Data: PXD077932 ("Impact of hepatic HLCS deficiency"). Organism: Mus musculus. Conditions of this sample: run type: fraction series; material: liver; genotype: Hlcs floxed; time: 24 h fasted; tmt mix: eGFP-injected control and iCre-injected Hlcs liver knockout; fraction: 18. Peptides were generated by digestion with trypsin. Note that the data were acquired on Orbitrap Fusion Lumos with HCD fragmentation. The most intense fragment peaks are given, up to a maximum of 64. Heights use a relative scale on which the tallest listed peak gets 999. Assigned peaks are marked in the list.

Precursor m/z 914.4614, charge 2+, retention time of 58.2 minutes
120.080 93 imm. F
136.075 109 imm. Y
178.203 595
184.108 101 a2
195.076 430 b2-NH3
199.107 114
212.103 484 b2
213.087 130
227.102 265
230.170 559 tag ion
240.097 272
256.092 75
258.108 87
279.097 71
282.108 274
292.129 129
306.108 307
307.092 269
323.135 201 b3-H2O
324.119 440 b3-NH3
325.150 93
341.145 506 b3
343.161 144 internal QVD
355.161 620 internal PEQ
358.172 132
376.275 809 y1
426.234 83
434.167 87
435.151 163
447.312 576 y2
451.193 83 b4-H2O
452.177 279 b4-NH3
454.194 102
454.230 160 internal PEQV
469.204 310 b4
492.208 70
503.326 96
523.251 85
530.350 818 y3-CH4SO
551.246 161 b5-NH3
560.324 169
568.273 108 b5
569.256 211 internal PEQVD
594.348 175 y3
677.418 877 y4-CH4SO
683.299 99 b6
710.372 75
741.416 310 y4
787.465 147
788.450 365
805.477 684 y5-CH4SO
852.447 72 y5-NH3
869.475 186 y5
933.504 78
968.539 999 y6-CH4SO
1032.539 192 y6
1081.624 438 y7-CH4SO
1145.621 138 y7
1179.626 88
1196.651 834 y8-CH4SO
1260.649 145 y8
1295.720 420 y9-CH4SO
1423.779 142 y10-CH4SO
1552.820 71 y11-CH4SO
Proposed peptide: NPEQVDLYQFM(+15.99)AK(+229.16), probability 0.99
PTMs: oxidation on M11 and a TMT 6/10/11-plex tag on K13
Formula: C79[13C]4H127N18[15N]O25S
From protein: Methionine--tRNA ligase, cytoplasmic (Mars1, Q68FL6)
Location: 544-556
Species: Mus musculus
Measured neutral mass: 1826.908 Da
Order not shown by the fragments: N1-P2